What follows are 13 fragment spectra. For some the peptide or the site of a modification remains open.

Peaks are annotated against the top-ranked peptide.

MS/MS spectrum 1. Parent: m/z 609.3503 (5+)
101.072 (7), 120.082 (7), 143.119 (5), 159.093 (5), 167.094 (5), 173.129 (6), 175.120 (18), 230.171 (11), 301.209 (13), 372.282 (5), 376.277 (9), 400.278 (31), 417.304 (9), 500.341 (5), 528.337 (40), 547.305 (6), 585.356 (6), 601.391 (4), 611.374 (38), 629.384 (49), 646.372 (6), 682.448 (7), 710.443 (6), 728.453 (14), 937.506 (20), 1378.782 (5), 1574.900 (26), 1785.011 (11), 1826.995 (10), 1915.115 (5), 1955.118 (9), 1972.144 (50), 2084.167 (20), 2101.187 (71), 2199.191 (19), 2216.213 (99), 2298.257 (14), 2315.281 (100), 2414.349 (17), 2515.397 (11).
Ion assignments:
- immonium Q, 101.072
- immonium F, 120.082
- y1, 175.120
- tag ion, 230.171
- a2, 372.282
- b2, 400.278
- a4, 500.341
- b4, 528.337
- a5, 601.391
- b5-H2O, 611.374
- b5, 629.384
- b6-H2O, 710.443
- b6, 728.453
- y21-NH3, 2298.257
- y21, 2315.281
- y22, 2414.349
- y23, 2515.397
Leading candidate: [+229.1629]-VAAGTVPEQPIHLLFLATTGELATHAR
ID confidence: 0.60
Precursor neutral mass: 3041.715 Da

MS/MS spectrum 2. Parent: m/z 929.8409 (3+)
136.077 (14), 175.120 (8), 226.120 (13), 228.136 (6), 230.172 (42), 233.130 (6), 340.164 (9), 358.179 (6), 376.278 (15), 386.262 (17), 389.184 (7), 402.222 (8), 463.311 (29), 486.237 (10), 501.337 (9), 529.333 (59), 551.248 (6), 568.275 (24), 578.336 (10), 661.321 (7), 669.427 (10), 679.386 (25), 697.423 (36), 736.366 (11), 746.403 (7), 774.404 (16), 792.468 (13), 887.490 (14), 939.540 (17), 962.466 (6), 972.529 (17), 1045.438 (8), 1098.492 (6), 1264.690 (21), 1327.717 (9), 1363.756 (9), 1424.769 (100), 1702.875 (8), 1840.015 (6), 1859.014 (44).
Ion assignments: none
Leading candidate: no peptide assigned
Precursor neutral mass: 2786.501 Da

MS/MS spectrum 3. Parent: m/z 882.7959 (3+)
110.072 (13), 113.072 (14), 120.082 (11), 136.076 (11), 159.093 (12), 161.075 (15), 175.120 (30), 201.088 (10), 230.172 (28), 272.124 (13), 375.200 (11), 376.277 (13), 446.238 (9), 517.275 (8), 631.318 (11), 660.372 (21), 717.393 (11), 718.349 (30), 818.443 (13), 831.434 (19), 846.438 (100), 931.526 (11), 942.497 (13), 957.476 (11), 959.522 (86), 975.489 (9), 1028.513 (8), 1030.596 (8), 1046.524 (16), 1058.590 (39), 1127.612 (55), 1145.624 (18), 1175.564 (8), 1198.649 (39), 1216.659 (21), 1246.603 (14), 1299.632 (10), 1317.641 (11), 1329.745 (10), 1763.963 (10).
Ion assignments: none
Leading candidate: none found
Precursor neutral mass: 2645.366 Da

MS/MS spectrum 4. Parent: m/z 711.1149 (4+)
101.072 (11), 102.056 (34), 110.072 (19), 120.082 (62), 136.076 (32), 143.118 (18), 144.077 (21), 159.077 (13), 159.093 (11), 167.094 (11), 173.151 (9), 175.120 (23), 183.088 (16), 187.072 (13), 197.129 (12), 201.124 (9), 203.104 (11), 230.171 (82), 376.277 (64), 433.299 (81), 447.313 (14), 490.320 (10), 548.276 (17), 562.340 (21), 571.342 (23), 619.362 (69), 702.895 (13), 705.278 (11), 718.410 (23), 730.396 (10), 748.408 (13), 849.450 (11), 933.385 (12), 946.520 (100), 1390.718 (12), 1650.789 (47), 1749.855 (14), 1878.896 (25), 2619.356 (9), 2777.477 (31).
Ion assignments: none
Leading candidate: not identified
Precursor neutral mass: 2840.430 Da

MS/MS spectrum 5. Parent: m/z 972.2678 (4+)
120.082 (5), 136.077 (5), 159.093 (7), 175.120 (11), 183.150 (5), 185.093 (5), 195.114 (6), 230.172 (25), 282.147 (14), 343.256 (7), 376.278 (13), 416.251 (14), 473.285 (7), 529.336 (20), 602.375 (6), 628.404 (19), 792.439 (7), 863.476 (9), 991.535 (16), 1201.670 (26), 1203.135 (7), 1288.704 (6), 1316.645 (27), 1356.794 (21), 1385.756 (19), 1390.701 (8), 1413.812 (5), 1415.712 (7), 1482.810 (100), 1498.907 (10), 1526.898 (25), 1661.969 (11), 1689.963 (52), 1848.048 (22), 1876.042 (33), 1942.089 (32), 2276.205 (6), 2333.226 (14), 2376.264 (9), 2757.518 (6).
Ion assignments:
- immonium F, 120.082
- immonium Y, 136.077
- immonium W, 159.093
- y1, 175.120
- int. PS, 185.093
- int. PP, 195.114
- tag ion, 230.172
- int. PPS, 282.147
- b1, 343.256
- b4, 602.375
- y7, 792.439
- y8, 863.476
- y10, 991.535
- y12, 1201.670
- y13, 1288.704
- b9, 1356.794
- y14, 1385.756
- b10, 1413.812
- y15, 1482.810
- a11, 1498.907
- b11, 1526.898
- a12, 1661.969
- b12, 1689.963
- a13, 1848.048
- b13, 1876.042
- b17, 2276.205
- b18, 2333.226
Leading candidate: [+229.1629]-LASTPGK[+229.1629]QDGLYWPTSDGAPPSPLGAAFLTAGQR
ID confidence: 0.99
PTMs: a TMT 6/10/11-plex tag on the N-terminus and a TMT 6/10/11-plex tag on K7 | Theoretical neutral mass: 3885.0467 Da | Organism: Cupriavidus necator | Precursor neutral mass: 3885.042 Da

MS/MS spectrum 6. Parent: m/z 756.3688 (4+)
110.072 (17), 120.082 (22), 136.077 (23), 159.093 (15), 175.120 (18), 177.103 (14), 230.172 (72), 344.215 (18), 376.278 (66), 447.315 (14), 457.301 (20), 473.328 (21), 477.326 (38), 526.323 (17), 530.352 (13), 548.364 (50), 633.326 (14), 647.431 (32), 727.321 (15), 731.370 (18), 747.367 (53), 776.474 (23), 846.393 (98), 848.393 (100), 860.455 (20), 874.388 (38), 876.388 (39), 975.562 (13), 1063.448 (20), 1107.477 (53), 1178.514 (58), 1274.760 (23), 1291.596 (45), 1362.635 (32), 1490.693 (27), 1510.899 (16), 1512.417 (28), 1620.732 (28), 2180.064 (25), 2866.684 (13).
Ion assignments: none
Leading candidate: no reliable match
Precursor neutral mass: 3021.446 Da

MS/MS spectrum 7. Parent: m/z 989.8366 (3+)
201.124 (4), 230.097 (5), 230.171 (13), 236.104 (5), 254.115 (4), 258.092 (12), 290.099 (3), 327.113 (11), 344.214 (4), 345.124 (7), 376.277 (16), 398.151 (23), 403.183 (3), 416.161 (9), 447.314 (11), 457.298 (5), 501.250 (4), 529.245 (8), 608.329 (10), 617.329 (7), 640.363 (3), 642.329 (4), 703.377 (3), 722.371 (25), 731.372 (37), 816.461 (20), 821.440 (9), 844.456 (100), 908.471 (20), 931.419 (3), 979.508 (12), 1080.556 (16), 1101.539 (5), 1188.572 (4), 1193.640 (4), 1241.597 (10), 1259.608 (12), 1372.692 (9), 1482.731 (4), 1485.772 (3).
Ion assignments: none
Leading candidate: unassigned
Precursor neutral mass: 2966.488 Da

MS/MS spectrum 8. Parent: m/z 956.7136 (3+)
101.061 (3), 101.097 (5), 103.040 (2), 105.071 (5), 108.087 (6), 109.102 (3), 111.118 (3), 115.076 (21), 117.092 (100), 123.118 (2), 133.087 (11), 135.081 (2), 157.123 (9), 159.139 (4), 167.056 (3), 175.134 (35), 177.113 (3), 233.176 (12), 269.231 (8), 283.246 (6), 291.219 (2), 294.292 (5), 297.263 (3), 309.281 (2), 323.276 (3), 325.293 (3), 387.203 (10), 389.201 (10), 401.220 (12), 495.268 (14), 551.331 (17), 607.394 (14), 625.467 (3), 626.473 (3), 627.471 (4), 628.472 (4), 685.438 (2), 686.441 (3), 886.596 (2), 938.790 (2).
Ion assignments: none
Leading candidate: no confident match
Precursor neutral mass: 2867.119 Da

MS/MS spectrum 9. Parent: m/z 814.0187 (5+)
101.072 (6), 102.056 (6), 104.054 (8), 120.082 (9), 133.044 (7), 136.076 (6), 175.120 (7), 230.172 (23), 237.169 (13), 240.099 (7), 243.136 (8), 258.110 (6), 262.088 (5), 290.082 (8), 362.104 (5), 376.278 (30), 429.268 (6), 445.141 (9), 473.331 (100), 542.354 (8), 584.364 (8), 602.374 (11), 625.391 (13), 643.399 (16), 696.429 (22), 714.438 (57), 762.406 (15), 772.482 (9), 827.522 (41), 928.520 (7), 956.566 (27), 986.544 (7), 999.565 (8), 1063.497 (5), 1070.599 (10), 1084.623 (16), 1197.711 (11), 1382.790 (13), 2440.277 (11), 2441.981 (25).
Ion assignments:
- immonium Q, 101.072
- immonium E, 102.056
- immonium M, 104.054
- immonium F, 120.082
- immonium C(cam), 133.044
- tag ion, 230.172
- y2(2+), 237.169
- int. EQ-H2O, 240.099
- int. IE, 243.136
- int. EQ, 258.110
- int. C[+57.0215]E-CO, 262.088
- int. C[+57.0215]E, 290.082
- int. MDD, 362.104
- y1, 376.278
- b3, 429.268
- y2, 473.331
- b4, 542.354
- y3-H2O, 584.364
- y3, 602.374
- b5-H2O, 625.391
- b5, 643.399
- b6-H2O, 696.429
- b6, 714.438
- y4, 762.406
- b7, 827.522
- b8, 956.566
- y7, 1063.497
- b9, 1084.623
- b10, 1197.711
- b12, 1382.790
Leading candidate: [+229.1629]-AGALTAIEQLNANGGAGGNK[+229.1629]FEVVMMDDAC[+57.0215]EPK[+229.1629]
ID confidence: 0.90
PTMs: a TMT 6/10/11-plex tag on the N-terminus, a TMT 6/10/11-plex tag on K20, carbamidomethylation on C30 and a TMT 6/10/11-plex tag on K33 | Theoretical neutral mass: 4065.0578 Da | Organism: Cupriavidus necator | Precursor neutral mass: 4065.057 Da

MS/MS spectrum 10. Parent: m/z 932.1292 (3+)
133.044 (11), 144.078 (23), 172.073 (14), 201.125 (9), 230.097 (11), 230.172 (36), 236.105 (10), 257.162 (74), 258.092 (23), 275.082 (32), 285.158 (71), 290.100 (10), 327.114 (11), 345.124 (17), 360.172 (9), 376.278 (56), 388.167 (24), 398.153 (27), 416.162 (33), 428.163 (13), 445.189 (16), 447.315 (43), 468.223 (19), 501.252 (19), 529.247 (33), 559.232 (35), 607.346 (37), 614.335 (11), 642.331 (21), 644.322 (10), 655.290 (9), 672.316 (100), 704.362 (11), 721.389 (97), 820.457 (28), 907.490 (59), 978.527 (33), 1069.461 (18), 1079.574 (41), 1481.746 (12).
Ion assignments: none
Leading candidate: no confident match
Precursor neutral mass: 2793.366 Da

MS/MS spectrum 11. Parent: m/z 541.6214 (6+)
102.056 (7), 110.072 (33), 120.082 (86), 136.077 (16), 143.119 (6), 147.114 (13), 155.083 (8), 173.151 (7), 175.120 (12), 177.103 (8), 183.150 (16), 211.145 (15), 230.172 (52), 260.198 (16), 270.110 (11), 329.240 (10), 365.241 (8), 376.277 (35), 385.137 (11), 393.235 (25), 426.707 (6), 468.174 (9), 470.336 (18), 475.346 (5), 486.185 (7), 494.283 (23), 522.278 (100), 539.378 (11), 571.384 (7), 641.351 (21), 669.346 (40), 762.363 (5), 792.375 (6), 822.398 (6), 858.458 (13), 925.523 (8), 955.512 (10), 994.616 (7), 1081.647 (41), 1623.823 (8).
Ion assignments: none
Leading candidate: not identified
Precursor neutral mass: 3243.685 Da

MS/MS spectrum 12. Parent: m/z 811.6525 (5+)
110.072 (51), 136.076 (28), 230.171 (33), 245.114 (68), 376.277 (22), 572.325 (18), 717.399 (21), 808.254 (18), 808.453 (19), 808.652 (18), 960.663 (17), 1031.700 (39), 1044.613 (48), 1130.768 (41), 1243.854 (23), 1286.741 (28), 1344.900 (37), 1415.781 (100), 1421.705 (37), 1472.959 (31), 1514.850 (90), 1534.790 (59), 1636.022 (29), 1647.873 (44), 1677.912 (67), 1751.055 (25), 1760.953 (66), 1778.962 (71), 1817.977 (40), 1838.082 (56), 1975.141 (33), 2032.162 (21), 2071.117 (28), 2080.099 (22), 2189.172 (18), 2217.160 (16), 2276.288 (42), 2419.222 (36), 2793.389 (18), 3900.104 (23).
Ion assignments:
- immonium H, 110.072
- immonium Y, 136.076
- tag ion, 230.171
- y1, 376.277
- b4, 572.325
- precursor-NH3(5+), 808.254
- precursor-NH3(5+) 13C, 808.453
- precursor-NH3(5+) 13C2, 808.652
- y4, 960.663
- y5, 1031.700
- b6, 1044.613
- y6, 1130.768
- y7, 1243.854
- b8, 1286.741
- y8, 1344.900
- b9, 1415.781
- y9, 1472.959
- b10, 1514.850
- y10, 1636.022
- b11, 1677.912
- y11, 1751.055
- b12-H2O, 1760.953
- b12, 1778.962
- y12, 1838.082
- y13, 1975.141
- y14, 2032.162
- b15, 2080.099
- a16, 2189.172
- b16, 2217.160
- y16, 2276.288
- b18, 2419.222
- b21-H2O, 2793.389
Leading candidate: [+229.1629]-GVADK[+229.1629]DIEEVYTPFGHSDYQTIVANIK[+229.1629]K[+229.1629]
ID confidence: 0.99
PTMs: a TMT 6/10/11-plex tag on the N-terminus, a TMT 6/10/11-plex tag on K5, a TMT 6/10/11-plex tag on K27 and a TMT 6/10/11-plex tag on K28 | Theoretical neutral mass: 4053.2234 Da | Precursor neutral mass: 4053.226 Da

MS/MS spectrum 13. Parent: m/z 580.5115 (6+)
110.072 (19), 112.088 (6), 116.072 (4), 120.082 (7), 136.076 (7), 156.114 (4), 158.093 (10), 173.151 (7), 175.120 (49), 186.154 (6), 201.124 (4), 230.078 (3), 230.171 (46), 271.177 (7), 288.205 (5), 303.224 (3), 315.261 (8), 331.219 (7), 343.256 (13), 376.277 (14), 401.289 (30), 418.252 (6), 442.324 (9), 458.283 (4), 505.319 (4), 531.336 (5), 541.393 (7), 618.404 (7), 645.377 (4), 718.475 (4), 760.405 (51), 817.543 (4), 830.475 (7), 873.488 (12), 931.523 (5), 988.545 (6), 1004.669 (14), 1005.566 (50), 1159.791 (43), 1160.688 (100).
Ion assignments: none
Leading candidate: no reliable match
Precursor neutral mass: 3477.025 Da

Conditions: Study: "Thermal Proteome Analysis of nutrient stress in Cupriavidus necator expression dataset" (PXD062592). Derived from Cupriavidus necator H16. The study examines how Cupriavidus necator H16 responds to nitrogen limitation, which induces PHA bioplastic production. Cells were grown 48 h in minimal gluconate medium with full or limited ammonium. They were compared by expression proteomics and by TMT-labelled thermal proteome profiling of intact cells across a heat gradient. Enzymatic digestion was performed using trypsin. Data were collected on Q Exactive. The software merged each recognised isotope cluster into one peak at charge 1.